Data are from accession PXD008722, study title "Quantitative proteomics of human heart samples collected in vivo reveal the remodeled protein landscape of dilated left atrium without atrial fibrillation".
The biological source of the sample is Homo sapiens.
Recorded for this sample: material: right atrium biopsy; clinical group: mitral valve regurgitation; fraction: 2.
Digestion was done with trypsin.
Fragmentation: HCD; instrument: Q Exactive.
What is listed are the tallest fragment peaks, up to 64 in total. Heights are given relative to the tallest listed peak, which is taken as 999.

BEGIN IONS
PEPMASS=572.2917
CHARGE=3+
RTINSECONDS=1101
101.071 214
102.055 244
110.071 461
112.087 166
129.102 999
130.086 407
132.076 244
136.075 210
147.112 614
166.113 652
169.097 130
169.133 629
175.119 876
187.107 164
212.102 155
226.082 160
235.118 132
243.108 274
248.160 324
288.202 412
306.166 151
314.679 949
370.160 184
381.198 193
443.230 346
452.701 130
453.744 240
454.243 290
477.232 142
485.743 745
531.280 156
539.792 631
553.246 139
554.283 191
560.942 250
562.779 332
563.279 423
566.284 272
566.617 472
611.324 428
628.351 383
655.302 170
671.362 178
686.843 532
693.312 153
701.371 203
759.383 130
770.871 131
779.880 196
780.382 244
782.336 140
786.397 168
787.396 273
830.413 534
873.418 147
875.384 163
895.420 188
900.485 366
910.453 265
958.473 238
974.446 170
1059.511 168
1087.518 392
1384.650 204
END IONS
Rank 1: WRGSLTEQEPAERR 98%
Modified residues: none
Chemical formula: C72H115N25O24
Calculated mass: 1713.8547 Da
Explained intensity: 39%
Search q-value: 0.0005
Taxon: Homo sapiens
Measured neutral mass: 1713.853 Da
Order not shown by the fragments: W1-R2, G3-T6, P10-E12
Labelled peaks: {"175.119": "y1", "166.113": "y2²⁺", "628.351": "y5", "314.679": "y5²⁺", "443.230": "y7²⁺", "686.843": "y12²⁺", "701.371": "b6", "830.413": "b7", "958.473": "b8", "1087.518": "b9", "1384.650": "b12", "770.871": "b13²⁺", "611.324": "y5-NH3", "306.166": "y5-NH3²⁺", "235.118": "b4-H2O²⁺", "566.284": "prec-H2O³⁺", "566.617": "prec-NH3³⁺", "454.243": "int PAER", "101.071": "imm Q", "102.055": "imm E", "112.087": "imm R-NH3"}